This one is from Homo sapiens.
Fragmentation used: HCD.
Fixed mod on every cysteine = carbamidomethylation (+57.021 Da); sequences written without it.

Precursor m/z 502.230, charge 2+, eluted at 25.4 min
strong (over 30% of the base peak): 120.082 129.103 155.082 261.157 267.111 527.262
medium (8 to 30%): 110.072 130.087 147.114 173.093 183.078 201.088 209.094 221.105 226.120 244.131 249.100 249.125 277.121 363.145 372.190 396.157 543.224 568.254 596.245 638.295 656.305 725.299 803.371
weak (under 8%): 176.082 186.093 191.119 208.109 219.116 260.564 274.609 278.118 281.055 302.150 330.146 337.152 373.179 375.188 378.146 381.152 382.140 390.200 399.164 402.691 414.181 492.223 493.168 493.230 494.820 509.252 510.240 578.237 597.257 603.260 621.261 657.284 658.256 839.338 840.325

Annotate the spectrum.
y1	147.114
y2	261.157
y3	390.200
y4	527.262
y5	656.305
y6	803.371
b2	201.088
y1-H2O	129.103
y1-NH3	130.087
y2-NH3	244.131
y3-H2O	372.190
y3-NH3	373.179
y4-H2O	509.252
y4-NH3	510.240
y5-H2O	638.295
b2-H2O	183.078
b3-H2O	330.146
b5-H2O	596.245
b6-H2O	725.299
b7-H2O	839.338
b7-NH3	840.325
a2	173.093
prec-H2O++	493.230
AF-CO internal	191.119
AF internal	219.116
EH-H2O internal	249.100
FE-CO internal	249.125
EH internal	267.111
FE internal	277.121
HEN-H2O internal	363.145
EHE-H2O internal	378.146
HEN internal	381.152
EHE internal	396.157
FEH internal	414.181
FEHE internal	543.224
Imm-H	110.072
Imm-F	120.082

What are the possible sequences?
EAFEHENK
Estimated probability: 99%
Other contenders: -